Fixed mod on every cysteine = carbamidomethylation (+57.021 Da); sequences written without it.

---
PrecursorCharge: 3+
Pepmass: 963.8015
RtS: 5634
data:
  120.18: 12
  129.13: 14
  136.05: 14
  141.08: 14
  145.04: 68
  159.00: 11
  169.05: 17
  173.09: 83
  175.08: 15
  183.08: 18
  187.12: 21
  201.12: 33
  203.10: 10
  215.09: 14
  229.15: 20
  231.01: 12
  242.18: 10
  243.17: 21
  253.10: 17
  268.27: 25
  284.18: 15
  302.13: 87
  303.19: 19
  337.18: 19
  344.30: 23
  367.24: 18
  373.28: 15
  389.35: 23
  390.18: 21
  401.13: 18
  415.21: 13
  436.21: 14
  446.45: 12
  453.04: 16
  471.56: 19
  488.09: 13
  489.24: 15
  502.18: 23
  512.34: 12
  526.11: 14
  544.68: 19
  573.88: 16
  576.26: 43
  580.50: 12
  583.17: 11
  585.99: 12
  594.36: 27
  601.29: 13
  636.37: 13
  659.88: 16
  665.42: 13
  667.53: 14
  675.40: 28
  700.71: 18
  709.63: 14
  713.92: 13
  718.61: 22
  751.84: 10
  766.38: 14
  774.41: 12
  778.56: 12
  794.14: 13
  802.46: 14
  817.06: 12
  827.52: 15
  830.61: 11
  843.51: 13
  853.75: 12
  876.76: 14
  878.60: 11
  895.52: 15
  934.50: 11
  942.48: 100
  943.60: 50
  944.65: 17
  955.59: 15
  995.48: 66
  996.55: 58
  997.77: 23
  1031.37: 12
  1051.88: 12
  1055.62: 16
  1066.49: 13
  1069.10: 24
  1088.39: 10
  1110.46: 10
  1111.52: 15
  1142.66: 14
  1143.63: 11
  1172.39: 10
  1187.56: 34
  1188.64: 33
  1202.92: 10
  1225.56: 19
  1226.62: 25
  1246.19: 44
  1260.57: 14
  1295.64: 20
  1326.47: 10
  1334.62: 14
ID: TAEVSADDIVVHDAQIDDPAYAFALSR
P(correct): 0.99
Elemental formula: C126H193N33O45
Calculated monoisotopic mass: 2888.3828 Da
Precursor error: -0.1 ppm
Share of listed intensity explained: 26%
Bonds covered: 11 of 26
Peak annotations: 302.13 = b3, 173.09 = b2, 145.04 = a2, 995.48 = y9, 576.26 = y5-NH3, 201.12 = b4^2+, 1225.56 = y11, 401.13 = b4, 895.52 = y16^2+, 284.18 = b3-H2O, 827.52 = y7, 175.08 = y1, 136.05 = Imm-Y, 488.09 = b5, 446.45 = y4, 120.18 = Imm-F, 1110.46 = y10

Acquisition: Sample organism: Mycolicibacterium smegmatis. Sample conditions: material: whole cells; medium: Middlebrook 7H9; time: mid-exponential phase (OD600 0.8); genotype: wild type. Digestion of the proteins employed trypsin. Recorded on Orbitrap Fusion. MS2 resolution: low (0.5 m/z tolerance).